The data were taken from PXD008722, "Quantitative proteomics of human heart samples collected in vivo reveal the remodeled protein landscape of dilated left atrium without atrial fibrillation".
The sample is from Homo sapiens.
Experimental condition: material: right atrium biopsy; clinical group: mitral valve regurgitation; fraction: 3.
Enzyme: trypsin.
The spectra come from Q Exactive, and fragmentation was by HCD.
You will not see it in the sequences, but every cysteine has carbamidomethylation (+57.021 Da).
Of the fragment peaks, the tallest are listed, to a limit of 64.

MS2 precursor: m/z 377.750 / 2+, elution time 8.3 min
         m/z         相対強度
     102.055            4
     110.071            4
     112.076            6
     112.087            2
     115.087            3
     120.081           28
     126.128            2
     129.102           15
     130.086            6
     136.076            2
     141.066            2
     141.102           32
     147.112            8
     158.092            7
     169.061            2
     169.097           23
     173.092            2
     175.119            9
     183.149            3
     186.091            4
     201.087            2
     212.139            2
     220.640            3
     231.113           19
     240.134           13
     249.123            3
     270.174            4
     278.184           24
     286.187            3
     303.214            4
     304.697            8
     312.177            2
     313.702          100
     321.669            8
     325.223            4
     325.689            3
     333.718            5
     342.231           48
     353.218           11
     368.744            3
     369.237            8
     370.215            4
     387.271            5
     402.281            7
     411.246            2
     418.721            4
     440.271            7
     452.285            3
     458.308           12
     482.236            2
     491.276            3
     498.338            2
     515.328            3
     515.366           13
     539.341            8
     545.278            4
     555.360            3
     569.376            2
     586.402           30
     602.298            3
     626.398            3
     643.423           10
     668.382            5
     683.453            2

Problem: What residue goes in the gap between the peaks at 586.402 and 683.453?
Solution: The separation is 97.051, consistent with proline (P) at residue mass 97.053.

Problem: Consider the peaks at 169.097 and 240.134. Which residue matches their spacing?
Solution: That is a gap of 71.037, so it matches alanine (A) (residue mass 71.037).

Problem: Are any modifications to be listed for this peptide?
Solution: No, none.

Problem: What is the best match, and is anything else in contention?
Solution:
  APAVIRK (95%)

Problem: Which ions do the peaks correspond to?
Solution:
- immonium R-NH3, 112.087
- y1-H2O, 129.102
- y1-NH3, 130.086
- a2, 141.102
- y1, 147.112
- b2, 169.097
- a3, 212.139
- b3, 240.134
- y2-NH3, 286.187
- y2, 303.214
- b6 2+, 304.697
- y6-NH3 2+, 333.718
- y6 2+, 342.231
- precursor-H2O 2+, 368.744
- precursor-NH3 2+, 369.237
- b5, 452.285
- y4-NH3, 498.338
- y4, 515.366
- y5-NH3, 569.376
- y5, 586.402
- y6, 683.453

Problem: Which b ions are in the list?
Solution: b2, b3, b5 and b6.

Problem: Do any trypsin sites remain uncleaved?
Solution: 1: after R6.